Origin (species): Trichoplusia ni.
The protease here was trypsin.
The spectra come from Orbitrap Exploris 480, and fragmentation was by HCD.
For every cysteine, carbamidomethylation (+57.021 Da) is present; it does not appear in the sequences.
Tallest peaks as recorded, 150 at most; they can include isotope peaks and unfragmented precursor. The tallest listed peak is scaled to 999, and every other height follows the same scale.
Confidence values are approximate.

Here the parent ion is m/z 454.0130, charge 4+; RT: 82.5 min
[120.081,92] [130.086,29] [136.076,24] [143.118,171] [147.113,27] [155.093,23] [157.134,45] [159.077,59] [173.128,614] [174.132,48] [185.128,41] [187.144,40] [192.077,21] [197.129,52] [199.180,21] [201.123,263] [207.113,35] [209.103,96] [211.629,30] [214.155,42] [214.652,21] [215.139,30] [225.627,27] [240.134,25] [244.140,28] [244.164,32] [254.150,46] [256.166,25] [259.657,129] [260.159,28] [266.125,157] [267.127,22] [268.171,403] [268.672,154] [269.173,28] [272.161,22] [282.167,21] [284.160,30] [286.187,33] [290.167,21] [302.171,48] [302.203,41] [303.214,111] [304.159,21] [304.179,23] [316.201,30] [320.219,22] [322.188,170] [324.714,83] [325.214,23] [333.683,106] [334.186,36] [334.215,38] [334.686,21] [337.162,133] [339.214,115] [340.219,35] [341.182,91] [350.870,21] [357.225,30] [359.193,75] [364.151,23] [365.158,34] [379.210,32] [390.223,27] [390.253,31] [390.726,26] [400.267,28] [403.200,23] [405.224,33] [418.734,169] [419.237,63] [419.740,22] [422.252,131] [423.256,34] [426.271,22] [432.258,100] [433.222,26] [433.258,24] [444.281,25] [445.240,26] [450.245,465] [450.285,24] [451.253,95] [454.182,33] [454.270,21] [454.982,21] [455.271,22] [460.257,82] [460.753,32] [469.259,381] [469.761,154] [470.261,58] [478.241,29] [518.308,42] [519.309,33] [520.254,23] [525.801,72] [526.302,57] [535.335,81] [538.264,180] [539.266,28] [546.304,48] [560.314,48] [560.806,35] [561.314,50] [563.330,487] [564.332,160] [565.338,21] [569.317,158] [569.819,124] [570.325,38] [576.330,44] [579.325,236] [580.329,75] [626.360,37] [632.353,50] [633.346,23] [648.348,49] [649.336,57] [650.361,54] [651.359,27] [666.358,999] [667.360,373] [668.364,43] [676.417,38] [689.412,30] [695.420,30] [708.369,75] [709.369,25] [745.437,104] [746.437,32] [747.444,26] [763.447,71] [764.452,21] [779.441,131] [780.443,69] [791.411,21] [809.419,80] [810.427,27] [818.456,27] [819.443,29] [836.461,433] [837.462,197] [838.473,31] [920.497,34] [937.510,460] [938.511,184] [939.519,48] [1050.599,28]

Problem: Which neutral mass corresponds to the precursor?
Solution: The neutral mass is 1812.023 Da, from (m/z − 1.00728) × 4.

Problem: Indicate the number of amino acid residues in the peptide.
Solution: 16 residues.

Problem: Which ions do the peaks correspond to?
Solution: 147.113 = y1 +K | 303.214 = y2 +R | 432.258 = y3 +E | 579.325 = y4 +F | 290.167 = y4²⁺ | 666.358 = y5 +S | 333.683 = y5²⁺ | 779.441 = y6 +I | 390.223 = y6²⁺ | 836.461 = y7 +G | 418.734 = y7²⁺ | 937.510 = y8 +T | 469.259 = y8²⁺ | 1050.599 = y9 +L | 525.801 = y9²⁺ | 350.870 = y9³⁺ | 569.317 = y10²⁺ +S | 185.128 = b2 +LA | 322.188 = b3 +H | 450.245 = b4 +Q | 225.627 = b4²⁺ | 563.330 = b5 +I | 282.167 = b5²⁺ | 676.417 = b6 +L | 763.447 = b7 +S | 130.086 = y1-NH3 | 286.187 = y2-NH3 | 561.314 = y4-H2O | 648.348 = y5-H2O | 649.336 = y5-NH3 | 818.456 = y7-H2O | 819.443 = y7-NH3 | 460.257 = y8-H2O²⁺ | 560.314 = y10-H2O²⁺ | 560.806 = y10-NH3²⁺ | 304.179 = b3-H2O | 433.222 = b4-NH3 | 546.304 = b5-NH3 | 745.437 = b7-H2O | 157.134 = a2 | 422.252 = a4 | 535.335 = a5 | 159.077 = internal TG | 173.128 = internal LS-CO | 187.144 = internal LT-CO | 197.129 = internal LT-H2O | 201.123 = internal LS | 209.103 = internal AH | 215.139 = internal LT | 254.150 = internal LTG-H2O | 266.125 = internal HQ | 272.161 = internal LTG | 284.160 = internal SLT-H2O | 302.171 = internal SLT | 337.162 = internal AHQ | 359.193 = internal SLTG | 364.151 = internal SFE | 379.210 = internal HQI | 520.254 = internal SFER | 120.081 = Imm-F | 174.132 = internal LS-CO 13C | 267.127 = internal HQ 13C | 334.186 = y5²⁺ 13C | 334.686 = y5²⁺ 13C2 | 390.726 = y6²⁺ 13C | 419.237 = y7²⁺ 13C | 419.740 = y7²⁺ 13C2 | 423.256 = a4 13C | 433.258 = y3 13C | 451.253 = b4 13C | 469.761 = y8²⁺ 13C | 470.261 = y8²⁺ 13C2 | 526.302 = y9²⁺ 13C | 564.332 = b5 13C | 565.338 = b5 13C2 | 569.819 = y10²⁺ 13C | 570.325 = y10²⁺ 13C2 | 580.329 = y4 13C | 667.360 = y5 13C | 668.364 = y5 13C2 | 746.437 = b7-H2O 13C | 747.444 = b7-H2O 13C2 | 764.452 = b7 13C | 780.443 = y6 13C | 837.462 = y7 13C | 838.473 = y7 13C2 | 938.511 = y8 13C | 939.519 = y8 13C2

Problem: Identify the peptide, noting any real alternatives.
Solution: LAHQILSLTGISFERK
Match confidence: 99%

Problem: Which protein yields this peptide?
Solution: Transcription initiation factor TFIID subunit 2 (LOC113504404, A0A7E5WQ47), residues 15 to 30.

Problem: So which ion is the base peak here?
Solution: Identity of m/z 666.358: y5 - the last 5 residues (SFERK), charge 1+.

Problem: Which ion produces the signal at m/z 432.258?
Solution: That peak, m/z 432.258, is y3: the last 3 residues (ERK), charge 1+.